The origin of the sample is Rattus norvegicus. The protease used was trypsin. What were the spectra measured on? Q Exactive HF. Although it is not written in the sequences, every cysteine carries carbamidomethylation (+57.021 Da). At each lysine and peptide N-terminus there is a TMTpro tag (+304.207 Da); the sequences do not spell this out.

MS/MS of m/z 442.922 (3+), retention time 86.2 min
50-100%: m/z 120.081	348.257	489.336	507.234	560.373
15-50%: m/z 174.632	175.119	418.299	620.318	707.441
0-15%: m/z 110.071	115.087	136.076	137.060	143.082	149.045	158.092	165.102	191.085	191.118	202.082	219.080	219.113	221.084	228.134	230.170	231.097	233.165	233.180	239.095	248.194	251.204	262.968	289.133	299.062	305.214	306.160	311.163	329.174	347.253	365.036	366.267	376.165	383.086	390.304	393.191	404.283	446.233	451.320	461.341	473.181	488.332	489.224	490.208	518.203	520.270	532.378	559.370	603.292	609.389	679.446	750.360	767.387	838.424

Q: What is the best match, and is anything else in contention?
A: LAAFLNSMR
Confidence: almost certain, 99%

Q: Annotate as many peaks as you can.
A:
- 120.081: imm F
- 560.373: b3
- 507.234: y4
- 489.336: b2
- 620.318: y5
- 418.299: b1
- 707.441: b4
- 175.119: y1
- 490.208: y4-NH3
- 767.387: y6
- 393.191: y3
- 679.446: a4
- 305.214: whole tag
- 390.304: a1
- 532.378: a3
- 446.233: y8-H2O^2
- 603.292: y5-NH3
- 158.092: y1-NH3
- 289.133: y2-NH3
- 306.160: y2
- 376.165: y3-NH3
- 838.424: y7
- 191.085: int(SM-CO)
- 202.082: int(NS)
- 191.118: int(AF-CO)
- 228.134: int(LN)
- 750.360: y6-NH3
- 489.224: y4-H2O
- 461.341: a2
- 219.080: int(SM)
- 143.082: int(AA)
- 219.113: int(AF)
- 115.087: int(AA-CO)

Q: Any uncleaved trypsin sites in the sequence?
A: There are none.